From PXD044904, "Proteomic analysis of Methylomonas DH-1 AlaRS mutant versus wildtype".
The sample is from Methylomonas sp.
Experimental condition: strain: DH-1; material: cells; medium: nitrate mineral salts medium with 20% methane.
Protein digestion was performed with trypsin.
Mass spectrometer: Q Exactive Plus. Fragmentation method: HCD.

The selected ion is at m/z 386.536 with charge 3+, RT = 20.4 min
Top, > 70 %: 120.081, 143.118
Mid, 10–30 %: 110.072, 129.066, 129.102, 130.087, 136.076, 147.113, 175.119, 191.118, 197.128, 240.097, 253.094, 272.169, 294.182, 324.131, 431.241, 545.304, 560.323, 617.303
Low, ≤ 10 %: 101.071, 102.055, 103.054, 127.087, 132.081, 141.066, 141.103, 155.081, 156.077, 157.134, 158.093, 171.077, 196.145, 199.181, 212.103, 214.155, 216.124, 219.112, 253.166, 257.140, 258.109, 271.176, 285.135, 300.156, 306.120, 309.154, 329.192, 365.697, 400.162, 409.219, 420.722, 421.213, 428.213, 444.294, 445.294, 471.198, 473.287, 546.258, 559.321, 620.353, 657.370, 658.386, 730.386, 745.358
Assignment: [Carbamidomethyl]-LEQLADHFK (0.65); LE[Carbamidomethyl]QLADHFK (0.05)
The peaks do not settle the modification site.
Precursor neutral mass: 1156.586 Da
Labelled peaks (best match):
- imm Q, 101.071
- imm E, 102.055
- imm H, 110.072
- imm F, 120.081
- y1-H2O, 129.102
- y1-NH3, 130.087
- a1, 143.118
- y1, 147.113
- y3^2, 216.124
- int(EQ-H2O), 240.097
- int(DH), 253.094
- int(HF-CO), 257.140
- int(EQ), 258.109
- int(HF), 285.135
- y2, 294.182
- b2, 300.156
- y5^2, 309.154
- int(ADH), 324.131
- y6^2, 365.697
- int(DHF), 400.162
- y7-H2O^2, 420.722
- y7-NH3^2, 421.213
- b3, 428.213
- y3, 431.241
- int(ADHF), 471.198
- y5, 617.303
- y6, 730.386